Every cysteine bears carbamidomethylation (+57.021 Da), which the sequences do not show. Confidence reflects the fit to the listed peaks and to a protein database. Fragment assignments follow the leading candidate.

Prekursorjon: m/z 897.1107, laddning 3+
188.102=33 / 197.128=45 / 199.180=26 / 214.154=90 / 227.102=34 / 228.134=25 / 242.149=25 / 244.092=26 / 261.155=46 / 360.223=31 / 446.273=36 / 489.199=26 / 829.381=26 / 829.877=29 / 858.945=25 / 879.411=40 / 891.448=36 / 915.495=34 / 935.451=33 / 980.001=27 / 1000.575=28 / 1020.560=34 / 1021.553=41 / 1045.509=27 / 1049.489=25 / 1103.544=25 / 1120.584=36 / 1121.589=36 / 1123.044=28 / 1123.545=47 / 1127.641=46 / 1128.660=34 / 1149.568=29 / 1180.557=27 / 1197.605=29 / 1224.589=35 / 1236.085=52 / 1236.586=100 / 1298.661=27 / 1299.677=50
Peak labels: 261.155 = y_2 +NK | 360.223 = y_3 +V | 1000.575 = y_9 | 1128.660 = y_10 +K | 858.945 = y_15^2 | 915.495 = y_16^2 +I | 1224.589 = y_22^2 | 242.149 = b_2 +QI | 1180.557 = y_21-NH3^2 | 214.154 = a_2 | 244.092 = internal-AGD | 489.199 = internal-DMEI
Peptide matches:
  QIAGDDMEICADELKNVLNTVVNK: 90%
Modifications: only the fixed ones; Matched intensity: 29%; Bonds covered: 7 of 23; Protein: Calpain-3 (Capn3, Q64691); Protein positions: 660-683

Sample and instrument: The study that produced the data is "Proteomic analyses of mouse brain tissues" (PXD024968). Material from Mus musculus was analysed. The digest was prepared with trypsin. The spectra come from Q Exactive HF, and fragmentation was by HCD.